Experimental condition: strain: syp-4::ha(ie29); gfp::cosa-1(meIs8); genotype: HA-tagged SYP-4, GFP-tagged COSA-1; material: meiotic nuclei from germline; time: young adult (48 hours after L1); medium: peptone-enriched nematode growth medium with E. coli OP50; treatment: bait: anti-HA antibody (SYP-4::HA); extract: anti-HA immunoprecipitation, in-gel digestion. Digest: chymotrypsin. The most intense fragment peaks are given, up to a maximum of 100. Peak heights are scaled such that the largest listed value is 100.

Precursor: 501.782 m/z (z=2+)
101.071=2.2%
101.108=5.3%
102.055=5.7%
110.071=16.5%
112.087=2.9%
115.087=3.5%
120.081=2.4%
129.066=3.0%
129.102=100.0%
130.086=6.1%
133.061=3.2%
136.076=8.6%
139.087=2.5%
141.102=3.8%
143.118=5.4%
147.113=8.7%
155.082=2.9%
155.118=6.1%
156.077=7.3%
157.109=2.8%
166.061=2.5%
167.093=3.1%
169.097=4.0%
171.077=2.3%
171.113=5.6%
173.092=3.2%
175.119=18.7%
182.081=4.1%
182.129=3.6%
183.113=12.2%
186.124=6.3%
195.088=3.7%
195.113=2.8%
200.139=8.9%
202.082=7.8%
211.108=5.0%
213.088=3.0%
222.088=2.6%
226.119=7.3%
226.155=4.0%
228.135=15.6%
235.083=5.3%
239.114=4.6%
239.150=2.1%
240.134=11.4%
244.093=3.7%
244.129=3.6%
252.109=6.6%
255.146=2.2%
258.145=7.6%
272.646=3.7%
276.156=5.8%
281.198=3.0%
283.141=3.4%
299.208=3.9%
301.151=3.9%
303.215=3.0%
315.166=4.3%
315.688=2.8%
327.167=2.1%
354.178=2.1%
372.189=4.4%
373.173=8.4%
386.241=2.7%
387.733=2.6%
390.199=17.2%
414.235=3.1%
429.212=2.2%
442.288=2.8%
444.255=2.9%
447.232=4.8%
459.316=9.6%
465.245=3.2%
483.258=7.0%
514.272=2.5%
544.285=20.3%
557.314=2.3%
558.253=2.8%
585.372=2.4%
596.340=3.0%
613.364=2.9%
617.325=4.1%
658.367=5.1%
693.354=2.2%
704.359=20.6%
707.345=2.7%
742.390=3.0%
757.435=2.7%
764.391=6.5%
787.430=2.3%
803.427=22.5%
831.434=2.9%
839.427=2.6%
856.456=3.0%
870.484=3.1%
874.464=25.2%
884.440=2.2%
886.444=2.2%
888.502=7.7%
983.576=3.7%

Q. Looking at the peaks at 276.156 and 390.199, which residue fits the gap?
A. For a gap of 114.043, the match is asparagine (N), with residue mass 114.043.

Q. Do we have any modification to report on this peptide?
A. No, none.

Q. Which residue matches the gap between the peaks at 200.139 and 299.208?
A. The separation is 99.069, consistent with valine (V) at residue mass 99.068.

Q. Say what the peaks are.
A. 147.113 [y1 +K] | 276.156 [y2 +E] | 390.199 [y3 +N] | 617.325 [y5 +NI] | 704.359 [y6 +S] | 803.427 [y7 +V] | 874.464 [y8 +A] | 200.139 [b2 +KA] | 299.208 [b3 +V] | 386.241 [b4 +S] | 613.364 [b6 +NI] | 856.456 [b8 +NE] | 129.102 [y1-18] | 130.086 [y1-17] | 258.145 [y2-18] | 372.189 [y3-18] | 373.173 [y3-17] | 182.129 [b2-18] | 183.113 [b2-17] | 281.198 [b3-18] | 483.258 [b5-17] | 596.340 [b6-17] | 839.427 [b8-17] | 101.108 [a1] | 585.372 [a6] | 283.141 [internal-VSN-18] | 301.151 [internal-VSN] | 315.166 [internal-SNI] | 414.235 [internal-VSNI] | 429.212 [internal-SNIN] | 102.055 [Imm-E]

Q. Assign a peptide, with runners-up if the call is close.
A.
  KAVSNINEK (very strong)

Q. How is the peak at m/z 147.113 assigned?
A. m/z 147.113 is labelled y1, which refers to the last residue (K), charge 1+.

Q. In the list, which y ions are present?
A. y1, y2, y3, y5, y6, y7 and y8.